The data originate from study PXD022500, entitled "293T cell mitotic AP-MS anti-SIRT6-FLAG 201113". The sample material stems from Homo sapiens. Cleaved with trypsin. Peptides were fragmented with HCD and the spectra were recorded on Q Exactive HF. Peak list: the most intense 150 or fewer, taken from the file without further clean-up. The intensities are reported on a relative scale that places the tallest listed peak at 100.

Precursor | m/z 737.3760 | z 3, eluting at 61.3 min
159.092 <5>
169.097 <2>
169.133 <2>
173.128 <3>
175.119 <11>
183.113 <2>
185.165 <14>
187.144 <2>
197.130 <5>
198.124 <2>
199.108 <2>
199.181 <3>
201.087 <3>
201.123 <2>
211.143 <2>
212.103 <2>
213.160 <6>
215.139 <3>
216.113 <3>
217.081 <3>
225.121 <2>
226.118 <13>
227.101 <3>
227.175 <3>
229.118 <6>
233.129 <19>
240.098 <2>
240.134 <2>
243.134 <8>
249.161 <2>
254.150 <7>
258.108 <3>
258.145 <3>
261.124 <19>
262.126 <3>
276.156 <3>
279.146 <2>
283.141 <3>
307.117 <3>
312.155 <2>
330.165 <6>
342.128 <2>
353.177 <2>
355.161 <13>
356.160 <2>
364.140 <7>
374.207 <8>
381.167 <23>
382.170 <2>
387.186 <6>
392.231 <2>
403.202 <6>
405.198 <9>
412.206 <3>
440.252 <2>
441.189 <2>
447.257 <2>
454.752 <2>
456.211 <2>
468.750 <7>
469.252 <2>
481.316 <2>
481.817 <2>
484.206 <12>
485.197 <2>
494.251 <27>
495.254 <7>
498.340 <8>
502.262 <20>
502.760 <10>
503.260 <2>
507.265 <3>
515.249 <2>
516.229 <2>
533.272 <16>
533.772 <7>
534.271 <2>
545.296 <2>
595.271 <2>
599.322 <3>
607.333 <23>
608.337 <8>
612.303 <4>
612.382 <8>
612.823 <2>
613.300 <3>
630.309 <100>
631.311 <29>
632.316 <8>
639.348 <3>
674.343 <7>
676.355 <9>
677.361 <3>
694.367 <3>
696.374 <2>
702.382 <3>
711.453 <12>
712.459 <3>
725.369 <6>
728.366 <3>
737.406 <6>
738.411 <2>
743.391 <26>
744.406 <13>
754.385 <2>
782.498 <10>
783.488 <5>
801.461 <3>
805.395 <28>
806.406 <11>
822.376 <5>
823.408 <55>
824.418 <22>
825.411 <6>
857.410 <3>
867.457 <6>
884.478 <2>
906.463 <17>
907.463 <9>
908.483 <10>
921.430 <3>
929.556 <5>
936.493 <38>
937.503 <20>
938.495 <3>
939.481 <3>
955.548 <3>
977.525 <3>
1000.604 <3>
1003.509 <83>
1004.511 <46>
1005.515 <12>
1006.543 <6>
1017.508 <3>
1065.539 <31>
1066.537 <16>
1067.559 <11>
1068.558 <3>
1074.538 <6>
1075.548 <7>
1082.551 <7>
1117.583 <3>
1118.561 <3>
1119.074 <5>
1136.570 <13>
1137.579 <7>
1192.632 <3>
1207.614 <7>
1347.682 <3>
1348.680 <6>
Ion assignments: 159.092: imm W | 169.097: AP internal | 173.128: LS-CO internal | 183.113: LS-H2O internal | 198.124: PQ-CO internal | 199.181: LL-CO internal | 201.087: EA internal | 201.123: LS internal | 211.143: LP internal | 215.139: EL-CO internal | 216.113: a(1) | 217.081: SE internal | 225.121: EL-H2O internal | 226.118: PQ internal | 227.175: LL internal | 233.129: PY-CO internal | 240.098: QE-H2O internal | 240.134: AAP internal | 243.134: EL internal | 258.108: QE internal | 258.145: y(2)-H2O | 261.124: PY internal | 262.126: PY internal iso1 | 276.156: y(2) | 312.155: LSE-H2O internal | 330.165: LSE internal | 353.177: a(2) | 355.161: PQE internal | 374.207: PYL internal | 381.167: b(2) | 382.170: b(2) iso1 | 387.186: y(3)-H2O | 403.202: b(6)-H2O^2+ | 405.198: y(3) | 412.206: b(6)^2+ | 468.750: b(7)^2+ | 469.252: b(7)^2+ iso1 | 484.206: PQEE internal | 494.251: b(3) | 495.254: b(3) iso1 | 502.262: y(8)^2+ | 502.760: y(8)^2+ iso1 | 503.260: y(8)^2+ iso2 | 515.249: y(4)-H2O | 516.229: y(4)-NH3 | 533.272: b(8)^2+ | 533.772: b(8)^2+ iso1 | 534.271: b(8)^2+ iso2 | 599.322: PYLPQ internal | 607.333: b(4) | 608.337: b(4) iso1 | 612.303: y(5)-H2O | 630.309: y(5) | 631.311: y(5) iso1 | 632.316: y(5) iso2 | 676.355: b(5)-H2O | 677.361: b(5)-H2O iso1 | 694.367: b(5) | 728.366: PYLPQE internal | 743.391: y(6) | 805.395: b(6)-H2O | 806.406: b(6)-H2O iso1 | 823.408: b(6) | 824.418: b(6) iso1 | 906.463: y(7) | 907.463: y(7) iso1 | 936.493: b(7) | 937.503: b(7) iso1 | 1003.509: y(8) | 1004.511: y(8) iso1 | 1005.515: y(8) iso2 | 1065.539: b(8) | 1066.537: b(8) iso1 | 1074.538: y(9) | 1075.548: y(9) iso1 | 1118.561: b(9)-H2O | 1136.570: b(9) | 1137.579: b(9) iso1 | 1207.614: b(10)
Assignment: (+57.02)-WHLLSELEAAPYLPQEEK
Probability: 65%
Alternatives: WH(+57.02)LLSELEAAPYLPQEEK, probability 5%
The doubt is over which residue is modified.